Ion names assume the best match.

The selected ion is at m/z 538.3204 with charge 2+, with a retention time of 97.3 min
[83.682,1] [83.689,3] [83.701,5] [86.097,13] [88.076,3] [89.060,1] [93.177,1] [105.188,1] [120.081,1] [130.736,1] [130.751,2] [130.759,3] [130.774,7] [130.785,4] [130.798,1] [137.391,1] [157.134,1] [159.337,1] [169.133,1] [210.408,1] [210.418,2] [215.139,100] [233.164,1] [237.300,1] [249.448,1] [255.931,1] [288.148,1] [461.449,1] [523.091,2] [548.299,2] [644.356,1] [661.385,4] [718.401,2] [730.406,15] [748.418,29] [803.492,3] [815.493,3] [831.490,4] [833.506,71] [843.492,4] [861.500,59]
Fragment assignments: 86.097 is imm(L/I), 120.081 is imm(F), 215.139 is y(2), 288.148 is b(2), 548.299 is b(4), 644.356 is b(5)-NH3, 661.385 is b(5), 730.406 is b(6)-H2O, 748.418 is b(6), 833.506 is a(7), 843.492 is b(7)-H2O, 861.500 is b(7)
Peptide: MRLFLSLPV (prob. 99%)
Mods: none | Theoretical neutral mass: 1074.6260 Da | Mass error: +0.3 ppm | Intensity explained: 83% | Backbone bonds with an ion: 5 of 8 | Neutral mass: 1074.626 Da | Residues the ladder does not order: M1-R2, L3-F4, P8-V9

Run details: The origin of the sample is Homo sapiens. Experimental condition: material: lung tumor tissue; clinical group: non-small cell lung carcinoma; extract: MHC class I immunoprecipitation (W6/32), eluted peptides. Sample preparation did not include digestion with a protease. Run on orbitrap.